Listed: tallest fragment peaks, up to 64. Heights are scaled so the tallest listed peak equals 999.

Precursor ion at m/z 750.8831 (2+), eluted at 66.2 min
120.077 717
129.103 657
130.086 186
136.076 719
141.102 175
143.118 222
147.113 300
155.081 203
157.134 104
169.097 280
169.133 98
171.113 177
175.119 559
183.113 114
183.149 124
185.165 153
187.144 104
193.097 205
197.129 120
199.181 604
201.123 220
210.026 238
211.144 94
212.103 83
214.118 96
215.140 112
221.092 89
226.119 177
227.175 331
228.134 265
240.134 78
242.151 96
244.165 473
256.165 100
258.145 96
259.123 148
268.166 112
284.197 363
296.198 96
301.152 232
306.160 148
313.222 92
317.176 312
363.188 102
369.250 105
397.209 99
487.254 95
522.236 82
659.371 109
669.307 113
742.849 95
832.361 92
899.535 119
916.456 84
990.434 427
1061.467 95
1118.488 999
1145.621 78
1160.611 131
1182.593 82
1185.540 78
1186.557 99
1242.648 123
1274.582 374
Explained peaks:
mz,ion
1118.488,y10
136.076,imm Y
199.181,a2
175.119,y1
990.434,y8
1274.582,y12
284.197,b3
227.175,b2
228.134,VGA internal
306.160,y2
669.307,y5
214.118,GVG internal
1061.467,y9
832.361,y6
522.236,y4
Peptide call: LLGVGAGTYFSEMR
Reliability: 99%
Modified residues: none
Calculated mass: 1499.7442 Da
Precursor mass error: +4.9 ppm
Intensity explained: 39%
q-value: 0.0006
Source protein: ABC transporter permease (MELA_00467, A0A564ZHG0)

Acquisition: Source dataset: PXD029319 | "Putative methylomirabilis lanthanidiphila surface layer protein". The material is from Candidatus Methylomirabilis lanthanidiphila. Recorded for this sample: material: enriched S-layer patches from bioreactor enrichment culture; medium: nitrite mineral medium with methane; extract: S-layer enrichment (SDS boiling, ultracentrifugation). Cleaved with trypsin. Mass spectrometer used: Q Exactive.